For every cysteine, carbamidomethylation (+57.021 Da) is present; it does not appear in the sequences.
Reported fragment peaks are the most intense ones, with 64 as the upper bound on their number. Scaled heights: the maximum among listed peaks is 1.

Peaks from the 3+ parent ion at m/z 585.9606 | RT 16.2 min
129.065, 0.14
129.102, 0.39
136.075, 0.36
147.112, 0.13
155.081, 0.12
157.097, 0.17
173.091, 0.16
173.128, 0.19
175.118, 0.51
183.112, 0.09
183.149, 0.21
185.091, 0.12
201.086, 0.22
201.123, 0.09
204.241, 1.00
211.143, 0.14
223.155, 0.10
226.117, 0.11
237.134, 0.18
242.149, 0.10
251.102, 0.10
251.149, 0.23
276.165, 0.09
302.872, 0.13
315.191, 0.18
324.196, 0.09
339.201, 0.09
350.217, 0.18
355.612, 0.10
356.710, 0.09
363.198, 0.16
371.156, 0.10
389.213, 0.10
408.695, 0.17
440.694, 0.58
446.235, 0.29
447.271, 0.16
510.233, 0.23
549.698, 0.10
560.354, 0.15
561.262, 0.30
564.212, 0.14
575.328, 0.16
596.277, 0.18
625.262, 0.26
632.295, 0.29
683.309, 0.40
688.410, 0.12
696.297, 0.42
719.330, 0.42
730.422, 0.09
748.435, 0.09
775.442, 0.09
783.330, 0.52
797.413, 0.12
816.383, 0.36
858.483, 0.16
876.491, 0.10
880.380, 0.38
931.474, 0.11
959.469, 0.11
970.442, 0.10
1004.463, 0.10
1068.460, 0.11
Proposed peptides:
1. AGPLVHLSTPSADM[+15.9949]STR - very high, 99%
Mods: oxidation on M14
Theoretical neutral mass: 1754.8621 Da
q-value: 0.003
Organism: Mus musculus
Peptide ends: one end was not made by the enzyme
Order taken from the database: A1-G2, V5-H6
Fragment ions: 129.065 b2 | 175.118 y1 | 226.117 b3 | 276.165 y2 | 339.201 b4 | 350.217 internal LVH | 363.198 y3 | 371.156 internal PSAD | 408.695 y8-CH4SO^2 | 440.694 y8^2 | 446.235 y4-CH4SO | 447.271 internal PLVH | 510.233 y4 | 560.354 internal PLVHL | 561.262 y5-CH4SO | 575.328 b6 | 625.262 y5 | 632.295 y6-CH4SO | 688.410 b7 | 696.297 y6 | 719.330 y7-CH4SO | 775.442 b8 | 783.330 y7 | 816.383 y8-CH4SO | 858.483 b9-H2O | 876.491 b9 | 880.380 y8 | 1004.463 y10-CH4SO | 1068.460 y10

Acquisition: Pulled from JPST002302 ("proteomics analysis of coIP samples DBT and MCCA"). The sample was sourced from Mus musculus. Experimental condition: genotype: wild type; treatment: anti-MCCA antibody pull-down. Proteins were digested with trypsin. For these measurements the instrument was Q Exactive and fragmentation was done by HCD.